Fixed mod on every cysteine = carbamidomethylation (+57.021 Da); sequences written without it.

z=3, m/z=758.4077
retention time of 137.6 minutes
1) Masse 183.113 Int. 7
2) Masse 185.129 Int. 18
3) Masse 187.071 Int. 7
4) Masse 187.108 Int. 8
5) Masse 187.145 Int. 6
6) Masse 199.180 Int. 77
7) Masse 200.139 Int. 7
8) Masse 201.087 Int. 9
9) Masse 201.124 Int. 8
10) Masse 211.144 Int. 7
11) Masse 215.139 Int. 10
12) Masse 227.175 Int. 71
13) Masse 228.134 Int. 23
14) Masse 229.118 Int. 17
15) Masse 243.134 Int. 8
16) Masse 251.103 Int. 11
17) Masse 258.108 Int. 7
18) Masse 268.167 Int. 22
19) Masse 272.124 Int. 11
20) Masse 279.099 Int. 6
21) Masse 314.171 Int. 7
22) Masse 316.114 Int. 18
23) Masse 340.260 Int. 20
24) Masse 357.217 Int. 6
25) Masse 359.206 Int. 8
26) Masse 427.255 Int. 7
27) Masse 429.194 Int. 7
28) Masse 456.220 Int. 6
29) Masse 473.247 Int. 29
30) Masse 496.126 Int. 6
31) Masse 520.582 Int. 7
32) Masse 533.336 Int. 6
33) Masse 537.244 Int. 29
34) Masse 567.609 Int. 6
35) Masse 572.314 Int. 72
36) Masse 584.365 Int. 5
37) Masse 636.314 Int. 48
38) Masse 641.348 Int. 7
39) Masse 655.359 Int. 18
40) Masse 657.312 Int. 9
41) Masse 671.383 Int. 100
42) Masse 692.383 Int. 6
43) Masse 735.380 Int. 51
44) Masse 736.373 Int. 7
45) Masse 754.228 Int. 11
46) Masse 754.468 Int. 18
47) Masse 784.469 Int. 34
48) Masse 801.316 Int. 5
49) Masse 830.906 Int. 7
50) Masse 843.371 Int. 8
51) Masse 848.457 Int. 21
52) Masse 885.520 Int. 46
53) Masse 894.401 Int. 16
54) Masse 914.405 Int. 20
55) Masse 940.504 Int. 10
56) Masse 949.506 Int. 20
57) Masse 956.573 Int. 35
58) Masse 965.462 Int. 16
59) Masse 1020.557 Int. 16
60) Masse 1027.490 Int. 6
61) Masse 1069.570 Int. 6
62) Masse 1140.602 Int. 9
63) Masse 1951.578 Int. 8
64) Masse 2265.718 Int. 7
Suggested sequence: LIIAEDVEGEALATLVVNTM[+15.9949]R (almost certain, 99%)
Mods: oxidation on M20
Chemical formula: C98H169N25O34S
Calculated mass: 2272.1984 Da
Precursor error: +1.2 ppm
Share of listed intensity explained: 62%
Bond coverage: 10 of 20
Observed mass: 2272.201 Da
Cleavage: one end was not made by the enzyme
Residues the ladder does not order: A4-D6, V7-G9, E10-L12, N18-R21
Ions assigned: y4+ (537.244), y5+ +V (636.314), y6+ +V (735.380), y7+ +L (848.457), y8+ +T (949.506), y9+ +A (1020.557), b2+ +LI (227.175), b3+ +I (340.260), b6+ +AED (655.359), b9+ +VEG (940.504), y3-CH4SO+ (359.206), y4-CH4SO+ (473.247), y5-CH4SO+ (572.314), y6-CH4SO+ (671.383), y7-CH4SO+ (784.469), y8-CH4SO+ (885.520), a2+ (199.180), int GEA (258.108), int IAE (314.171), int AED (316.114), int IIAE (427.255)

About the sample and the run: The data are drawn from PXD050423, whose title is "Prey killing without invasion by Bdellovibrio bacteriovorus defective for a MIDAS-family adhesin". The sample: organism: Escherichia coli prey with Bdellovibrio bacteriovorus predator; strain: B. bacteriovorus HD100 Δbd0875 on E. coli S17-1; material: empty bdelloplasts enriched by Percoll gradient; genotype: predator deletion of bd0875 (MIDAS adhesin). Proteins were cut into peptides with trypsin. Fragmentation was carried out by HCD, with Q Exactive as the instrument.